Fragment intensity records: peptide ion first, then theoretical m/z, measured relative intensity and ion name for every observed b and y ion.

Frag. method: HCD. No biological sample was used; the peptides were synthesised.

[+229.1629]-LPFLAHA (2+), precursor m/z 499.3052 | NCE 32
- 227.114/77 <y2>
- 298.151/16 <y3>
- 343.254/42 <b1>
- 411.235/2 <y4>
- 440.307/3 <b2>
- 454.781/17 <b6²⁺>
- 587.375/30 <b3>
- 655.356/7 <y6>
- 700.460/54 <b4>
- 771.497/100 <b5>

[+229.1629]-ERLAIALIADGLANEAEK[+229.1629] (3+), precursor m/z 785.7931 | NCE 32
- 376.276/25 <y1>
- 406.763/2 <b5²⁺>
- 410.224/2 <y5²⁺>
- 442.282/10 <b6²⁺>
- 445.743/2 <y6²⁺>
- 498.824/35 <b7²⁺>
- 505.318/31 <y2>
- 515.314/1 <b2>
- 555.366/45 <b8²⁺>
- 576.355/52 <y3>
- 590.884/32 <b9²⁺>
- 648.398/81 <b10²⁺>
- 676.909/100 <b11²⁺>
- 699.435/1 <b4>
- 705.398/27 <y4>
- 733.451/65 <b12²⁺>
- 768.969/52 <b13²⁺>
- 812.519/4 <b5>
- 819.441/55 <y5>
- 825.991/23 <b14²⁺>
- 883.556/6 <b6>
- 890.478/75 <y6>
- 926.031/10 <b16²⁺>
- 990.552/6 <b17²⁺>
- 996.640/16 <b7>
- 1003.562/5 <y7>
- 1060.584/23 <y8>
- 1109.724/10 <b8>
- 1175.611/14 <y9>
- 1180.761/7 <b9>
- 1246.648/15 <y10>
- 1295.788/11 <b10>
- 1352.810/14 <b11>
- 1359.732/3 <y11>
- 1465.894/7 <b12>
- 1536.931/5 <b13>

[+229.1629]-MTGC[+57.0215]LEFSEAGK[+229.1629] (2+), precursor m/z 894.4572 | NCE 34
- 361.211/96 <b1>
- 376.276/49 <y1>
- 433.297/74 <y2>
- 462.258/46 <b2>
- 504.334/84 <y3>
- 519.280/26 <b3>
- 633.377/32 <y4>
- 679.310/90 <b4>
- 720.409/59 <y5>
- 792.395/46 <b5>
- 867.477/61 <y6>
- 921.437/100 <b6>
- 996.520/34 <y7>
- 1068.506/38 <b7>
- 1109.604/20 <y8>
- 1155.538/26 <b8>
- 1269.635/7 <y9>
- 1284.580/34 <b9>
- 1326.656/18 <y10>
- 1355.617/15 <b10>
- 1412.639/6 <b11>
- 1427.704/22 <y11>

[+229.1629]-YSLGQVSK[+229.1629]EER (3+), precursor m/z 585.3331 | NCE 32
- 175.119/46 <y1>
- 304.162/74 <y2>
- 393.234/13 <b1>
- 395.735/1 <y4²⁺>
- 433.204/3 <y3>
- 439.251/7 <y5²⁺>
- 480.266/12 <b2>
- 488.785/4 <y6²⁺>
- 552.814/1 <y7²⁺>
- 581.325/9 <y8²⁺>
- 593.350/13 <b3>
- 637.867/9 <y9²⁺>
- 650.371/13 <b4>
- 661.398/14 <b8²⁺>
- 681.383/28 <y10²⁺>
- 725.919/100 <b9²⁺>
- 778.430/22 <b5>
- 790.440/57 <b10²⁺>
- 877.498/9 <b6>
- 976.562/1 <y6>
- 1161.642/1 <y8>

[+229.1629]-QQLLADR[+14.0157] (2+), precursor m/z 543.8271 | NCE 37
- 189.135/100 <y1>
- 304.162/3 <y2>
- 358.229/23 <b1>
- 375.199/5 <y3>
- 486.287/26 <b2>
- 488.283/7 <y4>
- 599.371/28 <b3>
- 601.367/9 <y5>
- 712.456/18 <b4>
- 729.425/13 <y6>
- 783.493/10 <b5>
- 898.520/31 <b6>

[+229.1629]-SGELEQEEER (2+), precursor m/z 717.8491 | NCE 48
- 175.119/90 <y1>
- 304.162/57 <y2>
- 317.202/18 <b1>
- 374.224/17 <b2>
- 433.204/15 <y3>
- 503.266/100 <b3>
- 562.247/5 <y4>
- 616.350/38 <b4>
- 690.305/9 <y5>
- 745.393/31 <b5>
- 819.348/3 <y6>
- 873.452/10 <b6>
- 932.432/5 <y7>
- 1002.494/3 <b7>
- 1118.496/2 <y9>

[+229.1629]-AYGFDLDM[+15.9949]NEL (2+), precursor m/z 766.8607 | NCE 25
- 132.102/1 <y1>
- 261.145/4 <y2>
- 301.207/16 <b1>
- 375.187/10 <y3>
- 464.271/19 <b2>
- 521.292/12 <b3>
- 522.223/7 <y4>
- 668.361/49 <b4>
- 783.387/97 <b5>
- 896.472/100 <b6>
- 1011.498/90 <b7>
- 1158.534/50 <b8>
- 1272.577/16 <b9>

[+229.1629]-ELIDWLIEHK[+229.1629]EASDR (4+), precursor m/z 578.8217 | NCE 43
- 175.119/27 <y1>
- 290.146/2 <y2>
- 357.863/3 <y7³⁺>
- 359.213/36 <b1>
- 377.178/2 <y3>
- 448.215/10 <y4>
- 467.761/10 <y6²⁺>
- 472.297/40 <b2>
- 536.291/15 <y7²⁺>
- 577.258/7 <y5>
- 585.381/16 <b3>
- 600.812/13 <y8²⁺>
- 657.354/12 <y9²⁺>
- 700.408/100 <b4>
- 713.896/4 <y10²⁺>
- 886.487/14 <b5>
- 934.516/2 <y6>
- 999.571/4 <b6>

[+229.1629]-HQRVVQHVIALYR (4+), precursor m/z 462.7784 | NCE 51
- 175.119/100 <y1>
- 184.118/4 <b1²⁺>
- 248.147/3 <b2²⁺>
- 326.198/89 <b3²⁺>
- 338.182/18 <y2>
- 367.229/46 <b1>
- 375.732/32 <b4²⁺>
- 425.266/45 <b5²⁺>
- 451.266/11 <y3>
- 489.296/52 <b6²⁺>
- 495.288/13 <b2>
- 522.303/51 <y4>
- 557.825/7 <b7²⁺>
- 635.388/39 <y5>
- 651.389/8 <b3>
- 734.456/12 <y6>
- 750.457/6 <b4>
- 849.526/14 <b5>
- 977.584/12 <b6>

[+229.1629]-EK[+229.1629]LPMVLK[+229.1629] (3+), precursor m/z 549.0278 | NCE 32
- 358.739/25 <b2²⁺>
- 359.213/5 <b1>
- 376.276/24 <y1>
- 408.764/10 <y5²⁺>
- 415.281/100 <b3²⁺>
- 463.807/10 <b4²⁺>
- 465.306/2 <y6²⁺>
- 489.360/33 <y2>
- 529.328/47 <b5²⁺>
- 578.862/39 <b6²⁺>
- 588.428/25 <y3>
- 635.404/15 <b7²⁺>
- 643.935/14 <y7²⁺>
- 716.471/5 <b2>
- 719.469/13 <y4>
- 816.521/68 <y5>
- 829.555/11 <b3>
- 929.606/6 <y6>
- 1057.648/3 <b5>
- 1156.716/4 <b6>

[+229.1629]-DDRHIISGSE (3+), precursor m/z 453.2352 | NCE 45
- 148.060/100 <y1>
- 235.092/21 <y2>
- 308.666/41 <b3²⁺>
- 345.197/45 <b1>
- 377.196/77 <b4²⁺>
- 433.738/39 <b5²⁺>
- 460.224/37 <b2>
- 490.280/15 <b6²⁺>
- 533.796/10 <b7²⁺>
- 562.307/10 <b8²⁺>
- 616.325/23 <b3>
- 753.384/6 <b4>

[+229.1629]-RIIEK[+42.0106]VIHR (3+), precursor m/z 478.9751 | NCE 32
- 156.593/2 <y2²⁺>
- 175.119/100 <y1>
- 193.639/8 <b1²⁺>
- 213.135/2 <y3²⁺>
- 250.181/3 <b2²⁺>
- 262.669/2 <y4²⁺>
- 306.723/2 <b3²⁺>
- 312.178/15 <y2>
- 347.722/5 <y5²⁺>
- 371.245/20 <b4²⁺>
- 425.262/30 <y3>
- 456.297/27 <b5²⁺>
- 505.832/46 <b6²⁺>
- 524.330/25 <y4>
- 525.327/5 <y8²⁺>
- 562.374/50 <b7²⁺>
- 630.903/31 <b8²⁺>
- 694.436/18 <y5>
- 741.482/18 <b4>
- 823.478/7 <y6>
- 936.562/3 <y7>
- 1010.656/7 <b6>
- 1123.740/15 <b7>